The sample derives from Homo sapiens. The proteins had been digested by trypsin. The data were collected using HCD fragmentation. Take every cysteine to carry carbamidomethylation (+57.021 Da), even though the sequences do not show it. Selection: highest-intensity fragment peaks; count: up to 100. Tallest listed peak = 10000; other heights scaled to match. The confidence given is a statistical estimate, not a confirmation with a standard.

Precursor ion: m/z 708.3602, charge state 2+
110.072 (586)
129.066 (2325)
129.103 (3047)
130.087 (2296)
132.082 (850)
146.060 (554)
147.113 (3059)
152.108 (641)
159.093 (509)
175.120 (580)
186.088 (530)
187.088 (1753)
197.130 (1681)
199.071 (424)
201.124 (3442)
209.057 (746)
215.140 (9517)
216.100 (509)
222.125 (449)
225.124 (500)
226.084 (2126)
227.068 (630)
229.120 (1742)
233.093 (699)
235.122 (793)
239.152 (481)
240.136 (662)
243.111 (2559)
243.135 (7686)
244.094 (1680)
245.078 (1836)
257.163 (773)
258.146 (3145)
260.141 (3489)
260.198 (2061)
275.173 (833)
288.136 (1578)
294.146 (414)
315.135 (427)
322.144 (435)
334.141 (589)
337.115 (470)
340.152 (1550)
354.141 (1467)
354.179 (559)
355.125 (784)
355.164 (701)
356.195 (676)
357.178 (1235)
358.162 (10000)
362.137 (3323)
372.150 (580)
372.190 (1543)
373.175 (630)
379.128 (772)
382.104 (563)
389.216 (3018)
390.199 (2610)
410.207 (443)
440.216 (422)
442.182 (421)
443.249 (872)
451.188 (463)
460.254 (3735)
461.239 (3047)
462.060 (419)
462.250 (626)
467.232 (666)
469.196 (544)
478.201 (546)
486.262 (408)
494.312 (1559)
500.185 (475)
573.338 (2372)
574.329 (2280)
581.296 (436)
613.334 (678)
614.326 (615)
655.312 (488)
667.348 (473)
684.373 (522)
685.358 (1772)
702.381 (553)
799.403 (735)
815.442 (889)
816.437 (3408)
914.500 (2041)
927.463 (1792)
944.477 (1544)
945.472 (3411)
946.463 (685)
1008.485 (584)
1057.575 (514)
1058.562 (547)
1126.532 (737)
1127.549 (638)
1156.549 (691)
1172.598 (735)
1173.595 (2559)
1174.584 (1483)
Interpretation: LEDLENQLAN(+0.98)QK (low, 55%); else LEDLENQ(+0.98)LANQK (very low, 35%); else LEDLEN(+0.98)QLANQK (very low, 5%)
These differ only in where the modification sits.
Protein: Matrilin-4 (MATN4, O95460)
Position in protein: 611-622
Taxon: Homo sapiens
Ion assignments for the leading candidate:
* 147.113 = y1+
* 275.173 = y2+
* 390.199 = y3+
* 461.239 = y4+
* 574.329 = y5+
* 702.381 = y6+
* 816.437 = y7+
* 945.472 = y8+
* 1058.562 = y9+
* 1173.595 = y10+
* 243.135 = b2+
* 358.162 = b3+
* 129.103 = y1-H2O+
* 130.087 = y1-NH3+
* 257.163 = y2-H2O+
* 258.146 = y2-NH3+
* 372.190 = y3-H2O+
* 373.175 = y3-NH3+
* 685.358 = y6-NH3+
* 799.403 = y7-NH3+
* 927.463 = y8-H2O+
* 1156.549 = y10-NH3+
* 225.124 = b2-H2O+
* 340.152 = b3-H2O+
* 215.140 = a2+
* 201.124 = int(DL-CO)
* 216.100 = int(EN-CO)
* 226.084 = int(EN-H2O)
* 227.068 = int(ED-H2O)
* 229.120 = int(DL)
* 243.111 = int(NQ)
* 244.094 = int(EN)
* 245.078 = int(ED)
* 315.135 = int(AN(+0.98)Q)
* 356.195 = int(NQL)
* 357.178 = int(LEN)